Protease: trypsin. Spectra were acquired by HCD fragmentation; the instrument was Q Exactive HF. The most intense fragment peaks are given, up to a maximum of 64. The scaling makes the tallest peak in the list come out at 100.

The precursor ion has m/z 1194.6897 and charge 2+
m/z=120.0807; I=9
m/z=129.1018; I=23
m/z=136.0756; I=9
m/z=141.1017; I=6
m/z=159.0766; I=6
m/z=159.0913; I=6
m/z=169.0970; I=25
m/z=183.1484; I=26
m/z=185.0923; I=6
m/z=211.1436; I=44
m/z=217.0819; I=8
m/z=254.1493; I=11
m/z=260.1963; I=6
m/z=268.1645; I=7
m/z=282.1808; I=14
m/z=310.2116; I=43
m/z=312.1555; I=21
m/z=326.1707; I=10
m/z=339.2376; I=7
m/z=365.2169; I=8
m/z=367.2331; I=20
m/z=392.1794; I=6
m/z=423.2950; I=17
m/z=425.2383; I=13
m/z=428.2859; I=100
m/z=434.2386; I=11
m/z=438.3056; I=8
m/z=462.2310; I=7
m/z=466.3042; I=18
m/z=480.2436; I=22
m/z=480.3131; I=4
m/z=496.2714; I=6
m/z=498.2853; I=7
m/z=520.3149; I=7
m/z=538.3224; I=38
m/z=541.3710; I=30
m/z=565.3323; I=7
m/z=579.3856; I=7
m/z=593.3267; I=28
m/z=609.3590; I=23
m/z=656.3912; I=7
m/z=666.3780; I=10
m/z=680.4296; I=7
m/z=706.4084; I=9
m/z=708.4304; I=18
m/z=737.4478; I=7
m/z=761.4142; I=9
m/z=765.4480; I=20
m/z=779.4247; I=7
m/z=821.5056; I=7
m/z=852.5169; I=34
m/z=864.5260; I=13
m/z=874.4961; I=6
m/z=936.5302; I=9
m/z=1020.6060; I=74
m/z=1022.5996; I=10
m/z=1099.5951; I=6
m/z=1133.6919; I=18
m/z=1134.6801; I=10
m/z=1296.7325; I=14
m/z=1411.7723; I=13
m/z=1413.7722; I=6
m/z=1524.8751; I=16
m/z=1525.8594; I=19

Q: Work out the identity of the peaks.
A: 260.1963: y2 +IK, 428.2859: y4 +PA, 541.3710: y5 +I, 656.3912: y6 +D, 852.5169: y8 +PV, 1020.6060: y10 +PA, 1133.6919: y11 +L, 1411.7723: y13 +DY, 1524.8751: y14 +I, 254.1493: b3 +GVP, 367.2331: b4 +L, 466.3042: b5 +V, 579.3856: b6 +L, 765.4480: b8 +DA, 737.4478: y7-H2O, 129.1018: a2, 339.2376: a4, 438.3056: a5, 141.1017: internal PA-CO, 169.0970: internal PA, 183.1484: internal PL-CO, 211.1436: internal PL, 268.1645: internal APV, 282.1808: internal LPA, 310.2116: internal VPL, 312.1555: internal PVD, 326.1707: internal DIP, 365.2169: internal PAPV, 392.1794: internal IDY, 423.2950: internal PLVL, 425.2383: internal PVDI, 480.2436: internal PAPVD, 538.3224: internal PLVLD, 593.3267: internal PAPVDI, 609.3590: internal PLVLDA, 136.0756: imm(Y)

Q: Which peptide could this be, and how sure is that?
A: GVPLVLDAVIDYLPAPVDIPAIK 0.99

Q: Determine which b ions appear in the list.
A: b3, b4, b5, b6 and b8.

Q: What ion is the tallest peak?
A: The annotation at m/z 428.2859 is y4, which stands for the last 4 residues (PAIK), charge 1+.

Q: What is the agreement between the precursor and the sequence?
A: -2.8 ppm, based on a calculated m/z of 1194.6931.

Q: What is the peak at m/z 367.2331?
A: The peak at m/z 367.2331 belongs to b4, i.e. the first 4 residues (GVPL), charge 1+.